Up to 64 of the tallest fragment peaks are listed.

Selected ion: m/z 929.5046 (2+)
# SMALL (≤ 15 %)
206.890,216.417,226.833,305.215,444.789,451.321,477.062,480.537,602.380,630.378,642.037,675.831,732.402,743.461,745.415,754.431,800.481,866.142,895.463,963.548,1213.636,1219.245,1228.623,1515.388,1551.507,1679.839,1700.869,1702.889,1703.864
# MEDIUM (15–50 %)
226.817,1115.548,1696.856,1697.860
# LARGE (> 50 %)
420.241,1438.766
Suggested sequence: (+304.21)-DPLLGYYSIAAQSR, probability 99%
PTMs: a TMTpro tag on the N-terminus
Elemental formula: C78[13C]7H133N19[15N]2O25
Theoretical neutral mass: 1856.9957 Da
Precursor error: -0.6 ppm
Bonds covered: 7 of 13
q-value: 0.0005
From protein: Soluble lytic murein transglycosylase (Bd2711, Q6MJQ8)
Position in protein: 410-423
Measured neutral mass: 1856.995 Da
Order not shown by the fragments: P2-L3, I9-R14
Labelled peaks: 732.402 (y7+); 895.463 (y8+); 1115.548 (y10+); 1228.623 (y11+); 1438.766 (y13+); 420.241 (b1+); 630.378 (b3+); 743.461 (b4+); 800.481 (b5+); 963.548 (b6+); 1213.636 (b8+); 602.380 (a3+); 305.215 (whole tag)

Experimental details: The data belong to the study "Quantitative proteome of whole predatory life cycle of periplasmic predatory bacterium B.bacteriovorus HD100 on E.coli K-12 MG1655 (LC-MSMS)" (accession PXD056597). The sample analysed here came from Bdellovibrio bacteriovorus HD100. Sample details: strain: HD100 and K-12 MG1655; material: cell pellet; genotype: wild type; medium: Ca/HEPES buffer. Digestion enzyme: trypsin. Spectra were acquired on Orbitrap Fusion Lumos.